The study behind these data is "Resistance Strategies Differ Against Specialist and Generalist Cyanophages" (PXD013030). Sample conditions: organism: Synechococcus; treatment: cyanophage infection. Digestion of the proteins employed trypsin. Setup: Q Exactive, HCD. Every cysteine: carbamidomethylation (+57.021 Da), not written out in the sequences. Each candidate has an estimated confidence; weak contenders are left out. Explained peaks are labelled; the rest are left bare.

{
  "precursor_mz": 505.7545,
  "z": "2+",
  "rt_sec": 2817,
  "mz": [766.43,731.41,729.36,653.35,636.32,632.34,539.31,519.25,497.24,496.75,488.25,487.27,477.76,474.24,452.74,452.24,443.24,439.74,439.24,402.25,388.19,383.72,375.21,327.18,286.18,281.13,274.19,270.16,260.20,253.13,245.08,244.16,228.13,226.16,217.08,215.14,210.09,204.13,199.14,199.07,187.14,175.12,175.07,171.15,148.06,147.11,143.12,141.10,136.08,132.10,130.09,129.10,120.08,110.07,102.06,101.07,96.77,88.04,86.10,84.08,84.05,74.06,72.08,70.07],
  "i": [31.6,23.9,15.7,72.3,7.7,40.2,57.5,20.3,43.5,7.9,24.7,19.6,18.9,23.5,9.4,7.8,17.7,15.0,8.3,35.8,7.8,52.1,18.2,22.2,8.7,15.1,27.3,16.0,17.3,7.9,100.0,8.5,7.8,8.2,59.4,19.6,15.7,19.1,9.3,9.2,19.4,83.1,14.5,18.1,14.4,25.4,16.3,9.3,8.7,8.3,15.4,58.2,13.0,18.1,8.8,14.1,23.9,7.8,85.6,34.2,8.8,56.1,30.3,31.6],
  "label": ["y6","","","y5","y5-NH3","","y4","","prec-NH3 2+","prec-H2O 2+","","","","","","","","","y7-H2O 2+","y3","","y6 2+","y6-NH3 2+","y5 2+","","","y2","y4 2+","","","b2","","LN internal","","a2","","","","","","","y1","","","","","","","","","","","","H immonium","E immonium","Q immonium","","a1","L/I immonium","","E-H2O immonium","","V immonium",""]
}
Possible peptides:
1) DELNHQVR (prob. 0.99)
Modifications: none
Chemical formula: C41H67N15O15
Precursor mass error: +0.3 ppm
Matched intensity: 52%
Cleavages seen: 6 of 7
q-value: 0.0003
Order not fixed by the main ion series: D1-E2